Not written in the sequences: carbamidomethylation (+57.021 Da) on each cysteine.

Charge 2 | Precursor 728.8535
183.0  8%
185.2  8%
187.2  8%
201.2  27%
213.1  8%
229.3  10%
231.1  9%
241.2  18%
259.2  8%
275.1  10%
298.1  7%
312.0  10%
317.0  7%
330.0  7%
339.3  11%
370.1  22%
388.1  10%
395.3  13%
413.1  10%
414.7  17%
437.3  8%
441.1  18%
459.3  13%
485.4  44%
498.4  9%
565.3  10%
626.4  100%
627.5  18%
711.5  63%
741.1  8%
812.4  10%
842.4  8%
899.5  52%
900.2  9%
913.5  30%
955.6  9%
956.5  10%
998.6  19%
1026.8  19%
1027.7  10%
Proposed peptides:
- EEEAVGMPEPLQK (0.98)
Modified residues: none
Molecular formula: C62H101N15O23S
Intensity explained: 40%
Bond coverage: 8 of 12
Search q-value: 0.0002
Protein match: Rho guanine nucleotide exchange factor 40 (Arhgef40, Q3UPH7)
Stretches of unproven order: P8-E9, P10-L11, Q12-K13
Annotated peaks: 231.1 = a2, 241.2 = b2-H2O, 259.2 = b2, 275.1 = y2, 370.1 = b3-H2O, 388.1 = b3, 459.3 = b4, 485.4 = y4, 711.5 = y6, 842.4 = y7, 899.5 = y8, 998.6 = y9

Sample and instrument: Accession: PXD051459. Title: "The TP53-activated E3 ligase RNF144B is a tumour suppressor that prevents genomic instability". The sample was sourced from Mus musculus. Recorded for this sample: material: oncogene-expressing (E1A, HRas G12V) mouse embryonic fibroblasts; genotype: Rnf144b knockdown (shRNA); medium: DMEM with 10% FBS. Protease: trypsin. Note that the data were acquired on Orbitrap Eclipse with HCD fragmentation. Low-resolution MS/MS; allow 0.5 m/z on fragment masses.